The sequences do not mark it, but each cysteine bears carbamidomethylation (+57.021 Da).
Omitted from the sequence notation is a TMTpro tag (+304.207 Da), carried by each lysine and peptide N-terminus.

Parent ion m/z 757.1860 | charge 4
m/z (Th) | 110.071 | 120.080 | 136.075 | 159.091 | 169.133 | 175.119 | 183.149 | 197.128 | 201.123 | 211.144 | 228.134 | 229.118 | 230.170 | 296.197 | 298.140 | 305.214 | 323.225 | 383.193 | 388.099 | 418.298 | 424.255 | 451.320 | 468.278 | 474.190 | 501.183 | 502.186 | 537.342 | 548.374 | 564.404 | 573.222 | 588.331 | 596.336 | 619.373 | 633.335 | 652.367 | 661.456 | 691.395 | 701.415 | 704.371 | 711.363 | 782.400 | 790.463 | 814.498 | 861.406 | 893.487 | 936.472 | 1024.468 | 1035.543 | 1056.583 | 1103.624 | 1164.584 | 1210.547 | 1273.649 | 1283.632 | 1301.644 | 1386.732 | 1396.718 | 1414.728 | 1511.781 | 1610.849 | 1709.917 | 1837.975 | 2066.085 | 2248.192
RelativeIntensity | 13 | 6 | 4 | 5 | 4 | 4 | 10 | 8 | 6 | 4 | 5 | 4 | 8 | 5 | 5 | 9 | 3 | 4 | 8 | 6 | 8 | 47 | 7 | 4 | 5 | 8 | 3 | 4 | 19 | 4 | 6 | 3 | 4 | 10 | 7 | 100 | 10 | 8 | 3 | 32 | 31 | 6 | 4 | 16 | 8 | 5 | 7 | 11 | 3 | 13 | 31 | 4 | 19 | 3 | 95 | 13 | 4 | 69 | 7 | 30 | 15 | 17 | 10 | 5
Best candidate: YQDAPGVEHIPVVQIDLSVPLK [secure, 99%]
Mods: only the fixed ones | Molecular formula: C127[13C]14H227N29[15N]4O39 | Calculated monoisotopic mass: 3024.7145 Da | Precursor error: +0.1 ppm | Cleavages seen: 17 of 21 | From protein: AP-3 complex subunit delta-1 (Ap3d1, O54774) | Organism: Mus musculus | Observed mass: 3024.715 Da | Residues whose order the peaks leave open: P5-G6, I15-D16, L17-V19
Fragment annotation:
mz,ion
661.46,y3
1301.64,b9
1414.73,b10
451.32,y1
711.36,b3
782.40,b4
1164.58,b8
1610.85,b12
564.40,y2
1273.65,a9
1837.98,b14
1709.92,b13
1386.73,a10
110.07,immonium H
1035.54,b7
183.15,internal IP-CO
2066.09,b16
633.34,internal PGVEHI
305.21,whole tag
424.26,internal PVVQ
197.13,internal PV
1511.78,b11
652.37,internal PVVQID
468.28,b1
201.12,internal LS
936.47,b6
228.13,internal VQ
296.20,internal PVV
2248.19,b18-H2O
1396.72,b10-H2O
229.12,internal VE
136.08,immonium Y
383.19,internal PGVE
169.13,internal PV-CO
211.14,internal IP
1283.63,b9-H2O
537.34,internal PVVQI
596.34,b2

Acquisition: organism=Mus musculus. Experimental condition: material: chondrocytes; extract: total protein (unenriched); fraction: 08. Enzyme: trypsin. Mass spectrometer used: Orbitrap Fusion Lumos.